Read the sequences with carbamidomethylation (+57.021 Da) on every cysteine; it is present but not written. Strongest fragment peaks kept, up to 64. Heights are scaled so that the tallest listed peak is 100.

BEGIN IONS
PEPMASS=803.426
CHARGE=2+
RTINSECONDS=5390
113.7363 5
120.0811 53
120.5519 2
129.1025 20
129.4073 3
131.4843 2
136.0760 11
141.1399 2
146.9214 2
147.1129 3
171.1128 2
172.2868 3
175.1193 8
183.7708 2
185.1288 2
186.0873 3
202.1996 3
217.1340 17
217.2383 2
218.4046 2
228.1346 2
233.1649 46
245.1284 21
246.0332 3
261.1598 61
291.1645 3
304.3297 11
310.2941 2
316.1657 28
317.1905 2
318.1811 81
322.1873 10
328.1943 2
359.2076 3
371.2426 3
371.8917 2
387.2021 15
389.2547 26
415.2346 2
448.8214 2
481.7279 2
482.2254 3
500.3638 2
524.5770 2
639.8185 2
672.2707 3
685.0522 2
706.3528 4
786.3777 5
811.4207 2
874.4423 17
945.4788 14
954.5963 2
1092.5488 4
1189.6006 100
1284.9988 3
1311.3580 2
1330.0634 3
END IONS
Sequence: FLGVPFAAPPTGEFR
Assignment confidence: firm, 99%
Molecular formula: C78H112N18O19
Cleavages seen: 9 of 14
Precursor neutral mass: 1604.837 Da
Peak labels: 120.08: imm. F, 171.11: LG internal, 175.12: y(1), 217.13: PF-CO internal, 233.16: a(2), 245.13: PF internal, 261.16: b(2), 316.17: PFA internal, 318.18: b(3), 322.19: y(2), 387.20: PFAA internal, 415.23: VPFA internal, 482.23: PPTGE internal, 706.35: y(6), 786.38: y(7)-NH3, 874.44: y(8), 945.48: y(9), 1092.55: y(10), 1189.60: y(11)

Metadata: For digestion, trypsin was used. Mass spectrometer: Q Exactive.